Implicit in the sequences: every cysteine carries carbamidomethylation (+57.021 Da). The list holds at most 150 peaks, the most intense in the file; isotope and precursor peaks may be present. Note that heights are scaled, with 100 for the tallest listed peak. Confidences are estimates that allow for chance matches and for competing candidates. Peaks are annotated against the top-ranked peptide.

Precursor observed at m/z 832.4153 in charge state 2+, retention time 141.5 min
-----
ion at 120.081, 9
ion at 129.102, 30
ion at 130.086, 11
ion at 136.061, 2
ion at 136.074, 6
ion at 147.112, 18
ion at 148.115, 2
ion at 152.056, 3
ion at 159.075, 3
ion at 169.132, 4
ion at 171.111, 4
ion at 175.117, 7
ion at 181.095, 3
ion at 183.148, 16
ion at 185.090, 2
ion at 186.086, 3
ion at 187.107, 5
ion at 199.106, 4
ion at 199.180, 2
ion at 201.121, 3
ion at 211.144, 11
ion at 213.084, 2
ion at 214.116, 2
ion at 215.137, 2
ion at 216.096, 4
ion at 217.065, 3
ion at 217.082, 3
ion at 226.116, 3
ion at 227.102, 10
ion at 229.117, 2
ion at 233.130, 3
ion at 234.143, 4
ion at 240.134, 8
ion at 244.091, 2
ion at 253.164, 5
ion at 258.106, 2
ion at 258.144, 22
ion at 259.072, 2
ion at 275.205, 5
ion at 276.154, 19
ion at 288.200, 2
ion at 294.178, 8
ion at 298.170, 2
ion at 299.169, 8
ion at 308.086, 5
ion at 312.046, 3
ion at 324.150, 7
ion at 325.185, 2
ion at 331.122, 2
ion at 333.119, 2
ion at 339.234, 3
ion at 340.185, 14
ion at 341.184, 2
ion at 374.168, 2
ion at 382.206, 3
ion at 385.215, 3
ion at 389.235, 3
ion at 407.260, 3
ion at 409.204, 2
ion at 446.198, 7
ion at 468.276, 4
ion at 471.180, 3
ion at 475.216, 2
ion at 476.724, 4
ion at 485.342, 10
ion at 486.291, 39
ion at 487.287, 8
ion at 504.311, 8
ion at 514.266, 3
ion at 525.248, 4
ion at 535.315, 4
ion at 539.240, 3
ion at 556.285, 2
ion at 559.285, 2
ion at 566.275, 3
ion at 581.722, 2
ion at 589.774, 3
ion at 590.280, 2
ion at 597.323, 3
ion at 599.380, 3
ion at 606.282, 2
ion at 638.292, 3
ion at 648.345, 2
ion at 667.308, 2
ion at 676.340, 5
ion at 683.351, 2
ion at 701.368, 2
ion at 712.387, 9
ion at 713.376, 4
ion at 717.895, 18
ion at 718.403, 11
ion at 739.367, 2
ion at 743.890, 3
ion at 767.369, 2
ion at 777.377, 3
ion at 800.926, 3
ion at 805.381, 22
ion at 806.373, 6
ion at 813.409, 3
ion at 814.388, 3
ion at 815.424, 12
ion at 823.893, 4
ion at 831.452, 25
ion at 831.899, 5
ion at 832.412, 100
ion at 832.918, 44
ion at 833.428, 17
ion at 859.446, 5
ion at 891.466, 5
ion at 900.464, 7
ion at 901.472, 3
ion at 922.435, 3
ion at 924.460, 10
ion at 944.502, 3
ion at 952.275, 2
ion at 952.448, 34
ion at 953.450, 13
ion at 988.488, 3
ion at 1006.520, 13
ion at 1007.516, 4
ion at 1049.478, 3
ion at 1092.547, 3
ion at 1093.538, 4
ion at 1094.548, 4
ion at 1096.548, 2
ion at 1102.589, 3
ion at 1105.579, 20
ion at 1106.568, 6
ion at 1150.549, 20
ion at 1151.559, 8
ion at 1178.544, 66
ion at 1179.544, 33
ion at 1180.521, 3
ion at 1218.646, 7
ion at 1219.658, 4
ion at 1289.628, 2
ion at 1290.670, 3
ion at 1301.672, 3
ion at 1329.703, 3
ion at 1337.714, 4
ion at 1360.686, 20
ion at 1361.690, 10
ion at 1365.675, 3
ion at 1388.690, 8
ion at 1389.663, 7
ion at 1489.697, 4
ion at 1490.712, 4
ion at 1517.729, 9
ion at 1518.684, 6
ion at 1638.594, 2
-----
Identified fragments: 147.112 [y1 +K]; 276.154 [y2 +E]; 389.235 [y3 +I]; 486.291 [y4 +P]; 712.387 [y6 +PE]; 859.446 [y7 +F]; 988.488 [y8 +E]; 385.215 [b3 +LRD]; 676.340 [b5 +QY]; 805.381 [b6 +E]; 952.448 [b7 +F]; 476.724 [b7++]; 525.248 [b8++ +P]; 1178.544 [b9 +E]; 589.774 [b9++]; 638.292 [b10++ +P]; 1388.690 [b11 +I]; 1517.729 [b12 +E]; 129.102 [y1-H2O]; 130.086 [y1-NH3]; 258.144 [y2-H2O]; 468.276 [y4-H2O]; 597.323 [y5-H2O]; 767.369 [y12-NH3++]; 253.164 [b2-NH3]; 648.345 [a5]; 924.460 [a7]; 1150.549 [a9]; 1360.686 [a11]; 823.893 [precursor-NH3++]; 832.412 [precursor++]; 183.148 [int(PI-CO)]; 199.106 [int(PE-CO)]; 211.144 [int(PI)]; 216.096 [int(DQ-CO)]; 227.102 [int(PE)]; 244.091 [int(DQ)]; 340.185 [int(EPI)]; 374.168 [int(EFP)]; 120.081 [immonium F]; 136.074 [immonium Y]; 148.115 [y1 M+1]; 590.280 [b9++ M+1]; 832.918 [precursor++ M+1]; 953.450 [b7 M+1]; 1151.559 [a9 M+1]; 1179.544 [b9 M+1]; 1361.690 [a11 M+1]
Assignment: LRDQYEFPEPIEK (strong, 90%)
Mods: none; Formula: C76H114N18O24; Theoretical neutral mass: 1662.8253 Da; Mass error: -5.6 ppm; Explained intensity: 60%; Backbone bonds with an ion: 9 of 12; From protein: Titin isoform X1 (ttn.1, A0AC58GHJ4); Location: 26349-26361; Taxon: Danio rerio; Residues whose order the peaks leave open: L1-D3, Q4-Y5

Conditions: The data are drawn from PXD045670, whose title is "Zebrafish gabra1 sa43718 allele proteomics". Organism: Danio rerio. Sample conditions: material: whole brain homogenate. Digest: trypsin. The instrument in this experiment was Q Exactive.